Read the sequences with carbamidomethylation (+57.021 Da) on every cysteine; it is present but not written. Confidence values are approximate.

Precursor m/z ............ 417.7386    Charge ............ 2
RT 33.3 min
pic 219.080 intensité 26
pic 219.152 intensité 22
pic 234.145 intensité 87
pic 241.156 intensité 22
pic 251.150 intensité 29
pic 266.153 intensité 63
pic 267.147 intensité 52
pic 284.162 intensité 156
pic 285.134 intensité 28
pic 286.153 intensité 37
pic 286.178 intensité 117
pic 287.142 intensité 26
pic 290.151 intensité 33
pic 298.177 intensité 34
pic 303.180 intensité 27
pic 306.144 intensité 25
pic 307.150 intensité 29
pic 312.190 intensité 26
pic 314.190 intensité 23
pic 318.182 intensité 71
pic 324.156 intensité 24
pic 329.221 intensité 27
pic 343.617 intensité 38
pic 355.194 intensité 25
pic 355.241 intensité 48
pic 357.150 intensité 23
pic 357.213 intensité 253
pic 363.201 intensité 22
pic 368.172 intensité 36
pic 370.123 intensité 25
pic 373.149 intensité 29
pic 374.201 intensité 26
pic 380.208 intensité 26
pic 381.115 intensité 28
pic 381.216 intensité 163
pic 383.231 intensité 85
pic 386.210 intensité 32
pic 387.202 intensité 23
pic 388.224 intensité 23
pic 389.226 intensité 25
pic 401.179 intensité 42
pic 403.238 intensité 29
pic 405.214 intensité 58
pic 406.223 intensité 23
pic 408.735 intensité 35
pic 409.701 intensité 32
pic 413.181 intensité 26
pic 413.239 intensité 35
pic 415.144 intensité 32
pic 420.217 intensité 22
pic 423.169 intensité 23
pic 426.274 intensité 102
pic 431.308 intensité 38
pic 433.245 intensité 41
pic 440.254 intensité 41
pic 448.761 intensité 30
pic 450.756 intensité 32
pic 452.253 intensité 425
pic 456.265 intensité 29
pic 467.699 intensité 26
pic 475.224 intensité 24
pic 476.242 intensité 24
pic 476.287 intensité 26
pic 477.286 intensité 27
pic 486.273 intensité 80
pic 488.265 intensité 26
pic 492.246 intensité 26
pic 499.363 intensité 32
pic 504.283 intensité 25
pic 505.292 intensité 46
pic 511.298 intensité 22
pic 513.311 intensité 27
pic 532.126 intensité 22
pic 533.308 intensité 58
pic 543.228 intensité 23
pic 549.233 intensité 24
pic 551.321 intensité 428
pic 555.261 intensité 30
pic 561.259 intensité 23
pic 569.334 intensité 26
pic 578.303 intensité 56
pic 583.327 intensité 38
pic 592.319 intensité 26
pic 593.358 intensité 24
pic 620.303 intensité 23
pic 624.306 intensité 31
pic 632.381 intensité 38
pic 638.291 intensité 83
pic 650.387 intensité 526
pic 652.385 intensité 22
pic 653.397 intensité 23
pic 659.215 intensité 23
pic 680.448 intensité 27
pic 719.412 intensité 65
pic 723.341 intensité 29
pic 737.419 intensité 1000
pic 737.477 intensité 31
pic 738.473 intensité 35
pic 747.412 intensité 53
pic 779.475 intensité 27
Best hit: PSVVAFSK [very high, 99%]
Mods: none
Formula: C39H63N9O11
Theoretical neutral mass: 833.4647 Da
Precursor error: -2.5 ppm
Explained intensity: 60%
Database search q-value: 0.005
Measured neutral mass: 833.463 Da
Termini: one end was not made by the enzyme
Explained peaks: y2 +SK (234.145), y3 +F (381.216), y4 +A (452.253), y5 +V (551.321), y6 +V (650.387), y7 +S (737.419), b3 +PSV (284.162), b4 +V (383.231), y3-18 (363.201), y5-18 (533.308), y6-18 (632.381), y7-18 (719.412), b3-18 (266.153), b6-18 (583.327), p-18^2 (408.735), internal SVV (286.178), internal AFS (306.144), internal VAF (318.182), internal SVVA (357.213), internal VAFS (405.214)

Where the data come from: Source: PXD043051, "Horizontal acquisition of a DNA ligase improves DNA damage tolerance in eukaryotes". organism=Adineta vaga. Conditions of this sample: material: whole animal soluble protein extract. The peptides result from digestion with trypsin. Which instrument? timsTOF Pro.